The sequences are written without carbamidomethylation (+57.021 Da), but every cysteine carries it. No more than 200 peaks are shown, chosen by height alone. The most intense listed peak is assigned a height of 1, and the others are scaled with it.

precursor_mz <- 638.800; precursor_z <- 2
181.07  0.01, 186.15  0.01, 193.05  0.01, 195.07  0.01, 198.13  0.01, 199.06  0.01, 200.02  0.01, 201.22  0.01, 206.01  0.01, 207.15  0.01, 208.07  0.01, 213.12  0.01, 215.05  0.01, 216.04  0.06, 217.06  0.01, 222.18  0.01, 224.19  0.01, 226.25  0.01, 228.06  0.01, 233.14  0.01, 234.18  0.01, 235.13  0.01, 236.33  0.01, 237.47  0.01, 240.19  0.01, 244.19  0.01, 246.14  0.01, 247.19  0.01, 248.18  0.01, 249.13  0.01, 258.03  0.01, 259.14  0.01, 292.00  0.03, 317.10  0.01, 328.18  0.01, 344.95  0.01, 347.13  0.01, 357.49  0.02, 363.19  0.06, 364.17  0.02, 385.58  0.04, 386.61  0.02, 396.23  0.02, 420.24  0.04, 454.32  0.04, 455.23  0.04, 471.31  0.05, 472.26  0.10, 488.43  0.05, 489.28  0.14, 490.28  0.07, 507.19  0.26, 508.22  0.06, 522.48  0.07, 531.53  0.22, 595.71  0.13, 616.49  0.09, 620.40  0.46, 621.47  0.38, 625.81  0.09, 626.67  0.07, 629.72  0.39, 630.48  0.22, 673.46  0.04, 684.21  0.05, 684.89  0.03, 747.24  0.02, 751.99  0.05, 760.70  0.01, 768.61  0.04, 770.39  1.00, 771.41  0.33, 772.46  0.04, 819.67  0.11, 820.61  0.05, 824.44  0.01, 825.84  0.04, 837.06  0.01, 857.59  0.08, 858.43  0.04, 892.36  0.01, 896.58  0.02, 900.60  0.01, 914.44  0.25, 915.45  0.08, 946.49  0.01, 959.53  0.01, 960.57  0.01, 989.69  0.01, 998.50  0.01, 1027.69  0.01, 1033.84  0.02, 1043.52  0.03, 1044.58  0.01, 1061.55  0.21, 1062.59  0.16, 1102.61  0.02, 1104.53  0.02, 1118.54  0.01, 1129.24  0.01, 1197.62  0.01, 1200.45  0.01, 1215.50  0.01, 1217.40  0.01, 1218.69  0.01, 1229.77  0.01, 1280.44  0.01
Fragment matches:
y6	616.49
y7	673.46
y8	770.39
y10	914.44
y11	1061.55
y11^2+	531.53
y12^2+	595.71
b2	216.04
b3	363.19
b4	420.24
b5	507.19
y10-H2O	896.58
y11-H2O	1043.52
b5-H2O	489.28
precursor-H2O^2+	629.72
b5 13C	508.22
y8 13C	771.41
y10 13C	915.45
y11-H2O 13C	1044.58
y11 13C	1062.59
Peptide call: SQFGSPGPSDAAR
ID confidence: 0.99
Mods: none
Monoisotopic mass: 1275.5844 Da
Backbone bonds with an ion: 7 of 12
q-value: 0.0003
Stretches of unproven order: P8-R13

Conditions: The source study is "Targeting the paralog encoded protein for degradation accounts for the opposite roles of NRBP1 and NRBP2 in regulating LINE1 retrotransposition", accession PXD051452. Material from Homo sapiens was analysed. Recorded for this sample: strain: MCF-7; material: cells; extract: immunoprecipitate, in-gel trypsin digest. The peptides result from digestion with trypsin. Expect fragment mass errors of up to 0.5 m/z.